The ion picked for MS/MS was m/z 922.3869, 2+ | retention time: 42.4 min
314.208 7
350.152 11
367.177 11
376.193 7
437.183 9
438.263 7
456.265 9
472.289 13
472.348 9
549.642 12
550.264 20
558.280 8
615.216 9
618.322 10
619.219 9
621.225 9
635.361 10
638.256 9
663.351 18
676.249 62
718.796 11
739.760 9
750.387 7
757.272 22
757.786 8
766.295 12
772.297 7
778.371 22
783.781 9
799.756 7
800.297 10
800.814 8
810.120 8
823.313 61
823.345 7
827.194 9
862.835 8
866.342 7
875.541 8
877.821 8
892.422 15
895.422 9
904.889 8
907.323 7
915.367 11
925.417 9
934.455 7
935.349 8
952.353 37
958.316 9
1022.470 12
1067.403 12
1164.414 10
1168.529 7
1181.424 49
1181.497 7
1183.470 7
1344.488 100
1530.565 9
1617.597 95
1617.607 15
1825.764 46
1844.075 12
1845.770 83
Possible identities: {"LISWYDNEFGY(ph)SNR": "99%"}
Calculated mass: 1842.7614 Da; Precursor error: -1.2 ppm; Bonds covered: 10 of 13; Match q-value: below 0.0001; Protein match: Glyceraldehyde-3-phosphate dehydrogenase (GAPDH, P04406); Organism: Homo sapiens; Order not fixed by the main ion series: S12-R14
Peak labels:
ion	m/z
y(10)	1344.488
y(12)	1617.597
y(5)	676.249
y(6)	823.313
y(9)	1181.424
y(7)	952.353
b(6)	778.371
y(11)-NH3^2+	757.272
internal ISWY	550.264
b(5)	663.351
b(7)	892.422
internal WY	350.152
y(12)-H2O^2+	800.297
y(11)	1530.565
internal SWY	437.183
y(4)	619.219
y(3)	376.193
b(3)	314.208
b(9)	1168.529

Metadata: Sample from Homo sapiens. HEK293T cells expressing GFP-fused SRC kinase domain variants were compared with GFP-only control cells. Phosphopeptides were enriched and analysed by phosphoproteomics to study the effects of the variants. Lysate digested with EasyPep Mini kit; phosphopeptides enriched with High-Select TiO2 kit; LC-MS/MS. Digest: trypsin.